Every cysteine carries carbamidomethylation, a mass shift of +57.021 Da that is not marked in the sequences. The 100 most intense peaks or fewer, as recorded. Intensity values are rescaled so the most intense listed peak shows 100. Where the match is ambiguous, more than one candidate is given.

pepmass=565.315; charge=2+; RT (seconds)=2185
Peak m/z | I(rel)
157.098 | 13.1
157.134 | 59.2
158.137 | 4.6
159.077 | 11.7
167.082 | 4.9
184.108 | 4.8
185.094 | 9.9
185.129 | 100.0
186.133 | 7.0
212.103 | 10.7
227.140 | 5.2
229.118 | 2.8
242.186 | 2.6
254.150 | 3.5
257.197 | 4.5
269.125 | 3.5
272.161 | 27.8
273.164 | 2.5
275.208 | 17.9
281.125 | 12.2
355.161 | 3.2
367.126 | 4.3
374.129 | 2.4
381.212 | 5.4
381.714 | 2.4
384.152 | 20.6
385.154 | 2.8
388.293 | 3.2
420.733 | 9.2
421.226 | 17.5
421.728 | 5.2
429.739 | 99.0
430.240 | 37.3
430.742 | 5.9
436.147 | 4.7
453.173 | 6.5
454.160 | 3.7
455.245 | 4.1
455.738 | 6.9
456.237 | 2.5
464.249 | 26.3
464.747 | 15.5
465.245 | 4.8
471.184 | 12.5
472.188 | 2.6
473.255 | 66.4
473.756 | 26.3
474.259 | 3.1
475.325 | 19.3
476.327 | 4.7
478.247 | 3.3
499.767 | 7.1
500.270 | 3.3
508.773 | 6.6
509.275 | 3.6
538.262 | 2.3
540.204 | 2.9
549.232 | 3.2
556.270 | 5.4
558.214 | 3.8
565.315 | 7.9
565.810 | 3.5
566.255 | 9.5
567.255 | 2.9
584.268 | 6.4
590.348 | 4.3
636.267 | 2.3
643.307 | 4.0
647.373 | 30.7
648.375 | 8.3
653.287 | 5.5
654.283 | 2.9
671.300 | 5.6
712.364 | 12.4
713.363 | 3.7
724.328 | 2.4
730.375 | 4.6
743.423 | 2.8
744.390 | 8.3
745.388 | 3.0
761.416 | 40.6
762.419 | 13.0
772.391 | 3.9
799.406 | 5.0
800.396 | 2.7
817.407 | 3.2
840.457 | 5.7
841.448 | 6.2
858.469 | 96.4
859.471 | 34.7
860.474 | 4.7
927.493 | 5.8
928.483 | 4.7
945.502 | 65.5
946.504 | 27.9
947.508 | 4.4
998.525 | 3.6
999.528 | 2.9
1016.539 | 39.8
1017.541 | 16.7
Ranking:
1) IASPNGDSIKK [0.99]
Elemental formula: C48H84N14O17
Theoretical neutral mass: 1128.6139 Da
Explained intensity: 88%
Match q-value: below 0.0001
Protein's organism: Ruegeria pomeroyi
Neutral mass: 1128.615 Da
Residues the ladder does not order: none
What each peak is: 275.208 y2 +KK, 388.293 y3 +I, 475.325 y4 +S, 590.348 y5 +D, 647.373 y6 +G, 761.416 y7 +N, 381.212 y7^2, 858.469 y8 +P, 429.739 y8^2, 945.502 y9 +S, 473.255 y9^2, 1016.539 y10 +A, 508.773 y10^2, 185.129 b2 +IA, 272.161 b3 +S, 257.197 y2-H2O, 744.390 y7-NH3, 840.457 y8-H2O, 841.448 y8-NH3, 420.733 y8-H2O^2, 421.226 y8-NH3^2, 927.493 y9-H2O, 928.483 y9-NH3, 464.249 y9-H2O^2, 998.525 y10-H2O, 499.767 y10-H2O^2, 254.150 b3-H2O, 724.328 b8-H2O, 157.134 a2, 565.315 prec^2, 157.098 int. SP-CO, 159.077 int. AS, 167.082 int. SP-H2O, 184.108 int. PN-CO, 185.094 int. SP, 212.103 int. PN, 242.186 int. IK, 269.125 int. PNG, 374.129 int. NGDS, 384.152 int. PNGD, 471.184 int. PNGDS, 584.268 int. PNGDSI, 158.137 a2 13C, 186.133 b2 13C, 273.164 b3 13C, 381.714 y7^2 13C, 385.154 int. PNGD 13C, 421.728 y8-NH3^2 13C, 430.240 y8^2 13C, 430.742 y8^2 13C2, 464.747 y9-H2O^2 13C, 465.245 y9-H2O^2 13C2, 472.188 int. PNGDS 13C, 473.756 y9^2 13C, 474.259 y9^2 13C2, 476.327 y4 13C, 500.270 y10-H2O^2 13C, 509.275 y10^2 13C, 648.375 y6 13C, 745.388 y7-NH3 13C, 762.419 y7 13C, 859.471 y8 13C, 860.474 y8 13C2, 946.504 y9 13C, 947.508 y9 13C2, 999.528 y10-H2O 13C, 1017.541 y10 13C

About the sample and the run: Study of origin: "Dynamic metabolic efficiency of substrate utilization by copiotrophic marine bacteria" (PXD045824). The study's record names Alteromonas macleodii and Ruegeria pomeroyi DSS-3. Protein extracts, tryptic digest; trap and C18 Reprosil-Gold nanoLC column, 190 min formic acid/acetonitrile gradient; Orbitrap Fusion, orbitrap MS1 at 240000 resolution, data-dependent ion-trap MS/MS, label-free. Conditions of this sample: strain: DSS-3; material: cells; medium: acetate. Proteolysis was carried out with trypsin. Instrument for these spectra: Orbitrap Fusion.